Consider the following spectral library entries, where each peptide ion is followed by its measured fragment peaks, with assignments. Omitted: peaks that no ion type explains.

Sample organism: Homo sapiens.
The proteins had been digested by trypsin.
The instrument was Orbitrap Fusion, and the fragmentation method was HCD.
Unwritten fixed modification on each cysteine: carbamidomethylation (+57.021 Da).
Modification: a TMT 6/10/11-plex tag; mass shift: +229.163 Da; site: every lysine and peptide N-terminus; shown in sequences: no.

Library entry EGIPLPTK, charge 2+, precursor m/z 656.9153
171.1128   2 [internal-GI], 183.1477   8 [internal-IP-CO], 211.1434   7 [internal-IP],
230.1696   50 [cleaved tag], 331.2161   12 [a1], 359.2109   17 [b1],
376.2753   31 [y1], 388.2365   4 [a2], 416.2331   66 [b2],
477.3223   5 [y2], 501.3216   54 [a3], 529.3166   72 [b3],
556.3639   3 [y3-H2O], 574.3740   100 [y3], 626.3711   9 [b4],
647.9055   3 [p-H2O^2], 687.4562   11 [y4], 711.4563   10 [a5],
739.4515   20 [b5], 766.5020   3 [y5-H2O], 784.5107   64 [y5],
897.6002   3 [y6], 954.6218   5 [y7]
Chance of being right: 0.99

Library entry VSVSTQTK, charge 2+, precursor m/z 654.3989
230.1694   100 [cleaved tag], 301.2427   22 [a1], 329.2374   24 [b1],
376.2744   23 [y1], 388.2734   3 [a2], 416.2693   23 [b2],
477.3218   14 [y2], 487.3434   9 [a3], 497.3277   3 [b3-H2O],
515.3358   13 [b3], 588.3503   3 [y3-NH3], 602.3670   11 [b4],
605.3789   9 [y3], 645.3899   6 [p-H2O^2], 675.4175   3 [a5],
685.4094   3 [b5-H2O], 703.4156   8 [b5], 706.4286   10 [y4],
793.4593   21 [y5], 803.4828   3 [a6], 831.4748   10 [b6],
892.5276   7 [y6], 932.5159   6 [b7], 961.5540   2 [y7-H2O],
979.5593   30 [y7]
Chance of being right: 0.99

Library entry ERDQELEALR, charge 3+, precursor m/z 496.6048
158.0926   13 [y1-NH3], 175.1185   45 [y1], 230.1697   100 [cleaved tag],
271.1759   4 [y2-NH3], 288.2008   4 [y2], 315.6722   10 [b3^2],
331.2169   47 [a1], 359.2383   8 [y3], 444.2242   10 [b5^2],
488.2827   13 [y4], 500.7664   8 [b6^2], 565.2872   25 [b7^2],
600.8052   8 [b8^2], 601.3644   12 [y5], 613.3136   10 [b3-NH3],
630.3351   6 [b3], 657.3405   4 [b9^2], 730.4066   4 [y6],
741.3709   4 [b4-NH3], 858.4669   4 [y7], 870.4117   4 [b5-NH3]
Chance of being right: 0.98